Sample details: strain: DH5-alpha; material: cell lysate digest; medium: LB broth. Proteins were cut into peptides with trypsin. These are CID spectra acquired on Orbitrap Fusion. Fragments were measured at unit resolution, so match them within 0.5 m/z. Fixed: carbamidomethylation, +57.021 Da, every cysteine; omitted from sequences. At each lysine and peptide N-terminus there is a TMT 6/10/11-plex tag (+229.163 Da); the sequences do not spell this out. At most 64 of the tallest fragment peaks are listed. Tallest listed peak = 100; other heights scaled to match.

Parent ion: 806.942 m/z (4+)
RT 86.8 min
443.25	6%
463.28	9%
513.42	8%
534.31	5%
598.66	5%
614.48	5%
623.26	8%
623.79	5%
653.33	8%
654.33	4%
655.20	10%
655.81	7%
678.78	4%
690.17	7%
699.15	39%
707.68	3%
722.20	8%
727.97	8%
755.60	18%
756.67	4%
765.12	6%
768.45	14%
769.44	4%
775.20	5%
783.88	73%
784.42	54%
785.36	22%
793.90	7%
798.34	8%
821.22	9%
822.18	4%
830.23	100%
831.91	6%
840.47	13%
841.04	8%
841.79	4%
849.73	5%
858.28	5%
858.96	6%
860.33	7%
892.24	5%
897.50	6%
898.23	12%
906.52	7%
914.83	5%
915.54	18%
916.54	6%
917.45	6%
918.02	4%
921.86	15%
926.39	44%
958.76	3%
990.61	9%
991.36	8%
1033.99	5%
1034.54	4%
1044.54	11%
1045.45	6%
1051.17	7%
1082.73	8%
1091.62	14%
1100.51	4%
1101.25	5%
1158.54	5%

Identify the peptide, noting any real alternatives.
VNPIDFENSEGNLGLSNAVLQHLASK (prob. 99%)

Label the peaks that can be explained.
b13 2+ (830.23), y13 2+ (783.88), y5 (784.42), y16 2+ (926.39), y11 2+ (699.15), y5 13C (785.36), b6 (915.54), y12 2+ (755.60), b5 (768.45), y14 2+ (840.47), b7 (1044.54), y17 2+ (990.61), y2 (463.28), b4 (653.33), y7 2+ (513.42), b6 13C (916.54), b7 13C (1045.45), b2 (443.25), y3 (534.31), b8 (1158.54), b4 13C (654.33), b5 13C (769.44), b19 2+ (1100.51)

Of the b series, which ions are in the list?
b2, b4, b5, b6, b7, b8, b13 and b19.

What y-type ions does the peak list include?
y2, y3, y5, y7, y11, y12, y13, y14, y16 and y17.

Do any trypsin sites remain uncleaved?
Missed cleavages: none.